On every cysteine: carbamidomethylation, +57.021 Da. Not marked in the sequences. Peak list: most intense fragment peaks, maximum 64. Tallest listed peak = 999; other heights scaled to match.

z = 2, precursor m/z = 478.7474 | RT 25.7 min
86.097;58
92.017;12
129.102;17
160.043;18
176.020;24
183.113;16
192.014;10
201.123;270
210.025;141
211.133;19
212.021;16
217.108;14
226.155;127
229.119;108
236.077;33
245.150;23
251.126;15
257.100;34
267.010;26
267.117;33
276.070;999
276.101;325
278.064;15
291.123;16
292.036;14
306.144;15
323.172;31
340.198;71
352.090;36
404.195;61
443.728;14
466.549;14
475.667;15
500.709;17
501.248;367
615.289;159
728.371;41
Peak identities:
m/z 276.101: y2+ +PC
m/z 404.195: y3+ +K
m/z 501.248: y4+ +P
m/z 251.126: y4++
m/z 615.289: y5+ +N
m/z 728.371: y6+ +I
m/z 229.119: b2+ +DI
m/z 201.123: a2+
m/z 226.155: int PK
m/z 340.198: int NPK
m/z 86.097: imm L/I
ID: DIINPKPC
Confidence in the match: confident
PTMs: only the fixed ones
Elemental formula: C41H69N11O13S
Theoretical neutral mass: 955.4797 Da
Precursor error: +0.6 ppm
Bond coverage: 5 of 7
Precursor neutral mass: 955.480 Da
Order not fixed by the main ion series: D1-I2, P7-C8

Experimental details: enzyme=trypsin. Instrument | Q Exactive.